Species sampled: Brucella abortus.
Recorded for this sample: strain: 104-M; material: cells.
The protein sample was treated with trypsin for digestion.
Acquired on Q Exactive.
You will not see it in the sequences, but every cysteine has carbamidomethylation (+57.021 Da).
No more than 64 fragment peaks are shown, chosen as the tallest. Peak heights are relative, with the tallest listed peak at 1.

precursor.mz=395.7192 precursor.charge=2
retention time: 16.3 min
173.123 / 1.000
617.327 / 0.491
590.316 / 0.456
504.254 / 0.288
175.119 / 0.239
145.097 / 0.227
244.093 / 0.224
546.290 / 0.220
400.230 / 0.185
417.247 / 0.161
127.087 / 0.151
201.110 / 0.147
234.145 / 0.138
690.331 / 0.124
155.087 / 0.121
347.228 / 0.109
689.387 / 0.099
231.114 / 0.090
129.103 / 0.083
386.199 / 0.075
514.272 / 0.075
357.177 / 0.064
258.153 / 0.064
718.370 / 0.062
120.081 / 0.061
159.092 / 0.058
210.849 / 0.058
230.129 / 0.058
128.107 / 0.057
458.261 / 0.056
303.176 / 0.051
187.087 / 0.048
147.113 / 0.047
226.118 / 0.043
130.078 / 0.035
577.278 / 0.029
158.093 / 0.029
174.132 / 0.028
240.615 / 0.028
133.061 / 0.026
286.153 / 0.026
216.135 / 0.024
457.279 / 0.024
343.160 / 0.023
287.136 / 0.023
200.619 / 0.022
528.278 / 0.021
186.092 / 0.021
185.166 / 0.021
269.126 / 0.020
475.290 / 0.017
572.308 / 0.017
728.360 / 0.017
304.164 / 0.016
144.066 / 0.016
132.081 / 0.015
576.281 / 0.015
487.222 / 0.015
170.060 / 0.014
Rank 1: TVDQLSK [0.99]
Precursor mass error: +0.8 ppm
Intensity explained: 18%
Bond coverage: 6 of 6
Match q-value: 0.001
Neutral mass: 789.424 Da
Residues whose order the peaks leave open: none
Fragment matches:
173.123 / 1.000 (?)
617.327 / 0.491 (?)
590.316 / 0.456 (y5)
504.254 / 0.288 (?)
175.119 / 0.239 (?)
145.097 / 0.227 (?)
244.093 / 0.224 (?)
546.290 / 0.220 (?)
400.230 / 0.185 (?)
417.247 / 0.161 (?)
127.087 / 0.151 (?)
201.110 / 0.147 (?)
234.145 / 0.138 (y2)
690.331 / 0.124 (?)
155.087 / 0.121 (?)
347.228 / 0.109 (y3)
689.387 / 0.099 (y6)
231.114 / 0.090 (?)
129.103 / 0.083 (y1-H2O)
386.199 / 0.075 (?)
514.272 / 0.075 (?)
357.177 / 0.064 (?)
258.153 / 0.064 (?)
718.370 / 0.062 (?)
120.081 / 0.061 (?)
159.092 / 0.058 (?)
210.849 / 0.058 (?)
230.129 / 0.058 (?)
128.107 / 0.057 (?)
458.261 / 0.056 (y4-NH3)
303.176 / 0.051 (?)
187.087 / 0.048 (?)
147.113 / 0.047 (y1)
226.118 / 0.043 (?)
130.078 / 0.035 (?)
577.278 / 0.029 (?)
158.093 / 0.029 (?)
174.132 / 0.028 (?)
240.615 / 0.028 (?)
133.061 / 0.026 (?)
286.153 / 0.026 (?)
216.135 / 0.024 (y2-H2O)
457.279 / 0.024 (y4-H2O)
343.160 / 0.023 (?)
287.136 / 0.023 (?)
200.619 / 0.022 (?)
528.278 / 0.021 (?)
186.092 / 0.021 (?)
185.166 / 0.021 (?)
269.126 / 0.020 (?)
475.290 / 0.017 (y4)
572.308 / 0.017 (y5-H2O)
728.360 / 0.017 (?)
304.164 / 0.016 (?)
144.066 / 0.016 (?)
132.081 / 0.015 (?)
576.281 / 0.015 (?)
487.222 / 0.015 (?)
170.060 / 0.014 (?)